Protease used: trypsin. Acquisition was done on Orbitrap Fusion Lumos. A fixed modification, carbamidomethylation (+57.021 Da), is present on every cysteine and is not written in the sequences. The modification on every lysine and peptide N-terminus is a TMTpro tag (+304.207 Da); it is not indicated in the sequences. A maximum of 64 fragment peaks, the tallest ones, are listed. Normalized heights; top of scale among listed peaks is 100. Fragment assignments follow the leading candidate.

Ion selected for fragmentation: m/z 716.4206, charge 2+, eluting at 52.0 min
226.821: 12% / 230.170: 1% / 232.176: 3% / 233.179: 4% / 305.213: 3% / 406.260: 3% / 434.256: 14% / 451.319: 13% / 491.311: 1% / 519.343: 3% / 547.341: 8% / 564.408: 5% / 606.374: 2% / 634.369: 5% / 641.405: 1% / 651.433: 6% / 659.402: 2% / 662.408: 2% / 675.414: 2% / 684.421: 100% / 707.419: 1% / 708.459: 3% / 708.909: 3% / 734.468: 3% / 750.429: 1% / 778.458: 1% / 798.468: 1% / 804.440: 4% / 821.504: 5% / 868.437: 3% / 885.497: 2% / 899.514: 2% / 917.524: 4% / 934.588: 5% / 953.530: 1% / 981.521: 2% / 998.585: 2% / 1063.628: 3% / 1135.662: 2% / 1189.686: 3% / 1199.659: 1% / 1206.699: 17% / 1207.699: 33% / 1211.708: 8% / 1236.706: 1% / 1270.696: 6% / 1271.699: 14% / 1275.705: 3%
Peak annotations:
305.213  tag ion
406.260  a1
434.256  b1
451.319  y1
519.343  a2
547.341  b2
564.408  y2
606.374  a3
634.369  b3
651.433  y3
684.421  precursor-CH4SO^2
707.419  precursor-H2O^2
734.468  y4-CH4SO
798.468  y4
804.440  b5-CH4SO
821.504  y5-CH4SO
868.437  b5
885.497  y5
917.524  b6-CH4SO
934.588  y6-CH4SO
953.530  a6
981.521  b6
998.585  y6
Candidates, best first: {"EISM[Oxidation]SIK": "99%"}
Modified residues: oxidation on M4; Chemical formula: C50[13C]14H112N10[15N]4O19S; Monoisotopic mass: 1430.8300 Da; Intensity explained: 60%; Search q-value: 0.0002; Observed mass: 1430.827 Da; Stretches of unproven order: none